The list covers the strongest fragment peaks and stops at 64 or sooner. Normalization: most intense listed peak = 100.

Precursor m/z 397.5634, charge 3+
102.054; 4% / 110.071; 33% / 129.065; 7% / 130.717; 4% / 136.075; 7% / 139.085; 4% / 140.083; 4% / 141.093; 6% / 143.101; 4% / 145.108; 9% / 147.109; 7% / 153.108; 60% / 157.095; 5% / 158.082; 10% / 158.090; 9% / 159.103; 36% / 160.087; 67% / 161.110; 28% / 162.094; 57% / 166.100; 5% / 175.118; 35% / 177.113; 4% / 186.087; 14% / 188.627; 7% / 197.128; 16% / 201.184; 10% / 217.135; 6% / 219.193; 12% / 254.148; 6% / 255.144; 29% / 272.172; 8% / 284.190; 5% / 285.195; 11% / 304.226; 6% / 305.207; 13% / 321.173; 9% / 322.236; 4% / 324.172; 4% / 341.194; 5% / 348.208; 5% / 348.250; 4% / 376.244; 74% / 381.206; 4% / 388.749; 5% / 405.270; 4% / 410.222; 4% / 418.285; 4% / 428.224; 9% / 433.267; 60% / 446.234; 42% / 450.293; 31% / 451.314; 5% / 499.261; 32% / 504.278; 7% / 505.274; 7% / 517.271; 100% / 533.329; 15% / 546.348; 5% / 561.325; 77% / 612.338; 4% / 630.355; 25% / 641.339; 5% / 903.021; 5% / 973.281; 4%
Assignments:
ion	m/z
y1-17	158.090
y1	175.118
int. GQ	186.087
y2-17	255.144
y2	272.172
y3-18	341.194
a1	348.250
b1	376.244
a2	405.270
y4-18	428.224
b2	433.267
y4	446.234
y5-18	499.261
y5	517.271
a3	533.329
b3	561.325
y6-18	612.338
y6	630.355
Top hit: (+304.21)-AGQIASSPR
Confidence: very strong
Elemental formula: C43[13C]7H87N16[15N]O16
Theoretical neutral mass: 1189.6722 Da
Precursor mass error: -3.2 ppm
Source protein: Photosystem I iron-sulfur center (psaC, A0T0L2)
Protein positions: 36-44
Order taken from the database: none

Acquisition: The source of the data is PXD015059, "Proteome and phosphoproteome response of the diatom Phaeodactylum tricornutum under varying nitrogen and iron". The sample derives from Phaeodactylum tricornutum. Digestion protease: trypsin. Acquired on LTQ Orbitrap Velos.